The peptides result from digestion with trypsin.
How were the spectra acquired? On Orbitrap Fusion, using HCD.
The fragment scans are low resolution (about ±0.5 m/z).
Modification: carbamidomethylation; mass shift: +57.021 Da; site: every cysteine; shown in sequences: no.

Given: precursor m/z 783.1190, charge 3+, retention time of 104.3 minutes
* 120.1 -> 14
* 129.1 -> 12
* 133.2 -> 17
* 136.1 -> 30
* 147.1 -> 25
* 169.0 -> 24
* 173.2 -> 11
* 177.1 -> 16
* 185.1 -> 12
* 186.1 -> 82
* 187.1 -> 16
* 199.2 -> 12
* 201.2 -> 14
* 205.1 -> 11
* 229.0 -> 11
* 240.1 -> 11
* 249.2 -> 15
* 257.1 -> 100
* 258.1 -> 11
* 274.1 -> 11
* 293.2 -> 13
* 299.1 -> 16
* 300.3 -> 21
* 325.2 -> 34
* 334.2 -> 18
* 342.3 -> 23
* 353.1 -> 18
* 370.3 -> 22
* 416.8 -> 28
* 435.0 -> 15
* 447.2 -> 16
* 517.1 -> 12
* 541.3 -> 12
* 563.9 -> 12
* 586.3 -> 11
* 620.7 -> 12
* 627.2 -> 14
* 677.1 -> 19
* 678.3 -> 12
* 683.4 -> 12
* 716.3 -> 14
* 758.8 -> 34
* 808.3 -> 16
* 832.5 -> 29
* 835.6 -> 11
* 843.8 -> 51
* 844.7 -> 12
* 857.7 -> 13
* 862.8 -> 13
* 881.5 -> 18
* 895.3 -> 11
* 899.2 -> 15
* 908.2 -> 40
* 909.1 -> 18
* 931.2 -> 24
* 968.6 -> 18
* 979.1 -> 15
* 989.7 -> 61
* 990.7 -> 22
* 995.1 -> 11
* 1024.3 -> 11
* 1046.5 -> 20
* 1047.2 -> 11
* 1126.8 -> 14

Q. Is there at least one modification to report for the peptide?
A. No modifications to list.

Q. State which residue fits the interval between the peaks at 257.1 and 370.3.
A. Between the peaks lies a gap of 113.2, matching leucine or isoleucine (L/I), for which the residue mass is 113.1.

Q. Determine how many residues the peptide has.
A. Its length is 22 residues.

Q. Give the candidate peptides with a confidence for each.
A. ANALYEGLYLLGTSIARPLIAK
Estimated probability: 0.99

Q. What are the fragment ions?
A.
257.1  b3
186.1  b2
989.7  y18++
843.8  y16++
908.2  y17++
758.8  y14++
136.1  Imm-Y
832.5  b8
147.1  y1
169.0  b2-NH3
370.3  b4
677.1  y13++
968.6  y9
353.1  b4-NH3
881.5  y8
1126.8  y11
541.3  y5
620.7  y12++
563.9  y11++
129.1  y1-H2O or b3++

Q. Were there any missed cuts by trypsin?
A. Count: 0.